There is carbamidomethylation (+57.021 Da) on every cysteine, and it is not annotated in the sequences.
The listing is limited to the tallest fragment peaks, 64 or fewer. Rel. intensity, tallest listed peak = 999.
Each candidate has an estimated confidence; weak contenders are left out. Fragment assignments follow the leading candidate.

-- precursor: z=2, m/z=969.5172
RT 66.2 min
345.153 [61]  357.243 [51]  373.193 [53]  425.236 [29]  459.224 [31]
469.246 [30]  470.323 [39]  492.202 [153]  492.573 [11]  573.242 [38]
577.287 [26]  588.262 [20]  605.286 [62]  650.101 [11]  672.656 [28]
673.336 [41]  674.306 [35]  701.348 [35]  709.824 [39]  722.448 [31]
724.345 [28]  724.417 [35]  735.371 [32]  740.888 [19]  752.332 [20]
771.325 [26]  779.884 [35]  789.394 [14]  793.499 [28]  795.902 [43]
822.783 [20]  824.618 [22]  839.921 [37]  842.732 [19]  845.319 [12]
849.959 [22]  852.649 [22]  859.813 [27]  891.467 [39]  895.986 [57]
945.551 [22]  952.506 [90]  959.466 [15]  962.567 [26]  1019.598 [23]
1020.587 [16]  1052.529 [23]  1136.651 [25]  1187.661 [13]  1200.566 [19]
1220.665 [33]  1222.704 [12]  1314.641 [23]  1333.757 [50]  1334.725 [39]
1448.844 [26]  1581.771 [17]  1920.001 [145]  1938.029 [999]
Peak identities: 345.153 (b3-H2O); 357.243 (y3); 470.323 (y4); 492.202 (b4); 588.262 (b5-NH3); 605.286 (b5); 701.348 (b6-NH3); 839.921 (b15²⁺); 895.986 (y16²⁺); 945.551 (y8-NH3); 962.567 (y8); 1019.598 (y9); 1200.566 (b11-NH3); 1220.665 (y11); 1314.641 (b12-NH3); 1333.757 (y12); 1581.771 (b14); 1938.029 (precursor)
Best hit: FSQELLSNGQLNHLPLK
Certainty: 99%
Next best: -
Precursor error: -8.9 ppm | Bond coverage: 9 of 16 | Species: Bos taurus | Neutral mass: 1937.020 Da | Residues the ladder does not order: S2-E4, S7-N8, Q10-H13, L16-K17

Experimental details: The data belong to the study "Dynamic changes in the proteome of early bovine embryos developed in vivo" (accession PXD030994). The sample was obtained from Bos taurus. Embryo pools lysed, reduced, alkylated and Trypsin/LysC digested with PreOmics iST kit; one embryo-equivalent (~300 ng) on Aurora C18 nanoLC column, 120 min gradient, timsTOF Pro DDA-PASEF; spectral counting quantification. Protein cleavage by trypsin. Acquisition was done on timsTOF Pro.